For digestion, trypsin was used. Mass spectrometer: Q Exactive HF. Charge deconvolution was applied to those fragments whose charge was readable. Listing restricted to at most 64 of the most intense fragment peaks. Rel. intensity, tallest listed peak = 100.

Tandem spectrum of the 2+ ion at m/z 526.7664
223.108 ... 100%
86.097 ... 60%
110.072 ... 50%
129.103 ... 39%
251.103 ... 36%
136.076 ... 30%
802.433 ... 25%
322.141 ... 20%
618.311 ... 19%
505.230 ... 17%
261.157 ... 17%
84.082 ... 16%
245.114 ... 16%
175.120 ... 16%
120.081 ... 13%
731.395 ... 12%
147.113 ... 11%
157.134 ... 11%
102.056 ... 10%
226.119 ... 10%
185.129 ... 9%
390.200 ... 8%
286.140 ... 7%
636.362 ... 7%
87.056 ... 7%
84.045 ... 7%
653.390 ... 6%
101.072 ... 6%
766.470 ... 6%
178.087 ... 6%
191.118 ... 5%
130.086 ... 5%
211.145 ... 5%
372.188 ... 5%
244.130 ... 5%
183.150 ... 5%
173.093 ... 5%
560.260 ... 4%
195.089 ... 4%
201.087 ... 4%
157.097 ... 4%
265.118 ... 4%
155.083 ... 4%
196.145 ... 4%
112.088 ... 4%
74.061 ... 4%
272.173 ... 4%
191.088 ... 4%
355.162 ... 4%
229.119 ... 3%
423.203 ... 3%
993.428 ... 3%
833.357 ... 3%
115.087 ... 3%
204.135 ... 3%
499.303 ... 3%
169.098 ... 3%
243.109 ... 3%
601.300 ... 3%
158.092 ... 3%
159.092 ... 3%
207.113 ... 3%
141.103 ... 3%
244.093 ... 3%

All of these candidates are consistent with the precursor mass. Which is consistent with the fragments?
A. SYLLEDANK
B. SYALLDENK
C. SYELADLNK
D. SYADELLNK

B fits best. Count the b and y ions that match: 4 for A, 9 for B, 4 for C and 6 for D.

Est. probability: 99%
Matched peaks: 84.045 -> immonium E-H2O, 84.082 -> immonium K-NH3, 86.097 -> immonium L/I, 87.056 -> immonium N, 102.056 -> immonium E, 129.103 -> y1-H2O, 130.086 -> y1-NH3, 136.076 -> immonium Y, 147.113 -> y1, 157.134 -> int AL-CO, 185.129 -> int AL, 223.108 -> a2, 229.119 -> int LD, 244.093 -> int EN, 244.130 -> y2-NH3, 251.103 -> b2, 261.157 -> y2, 322.141 -> b3, 372.188 -> y3-H2O, 390.200 -> y3, 505.230 -> y4, 618.311 -> y5, 731.395 -> y6, 802.433 -> y7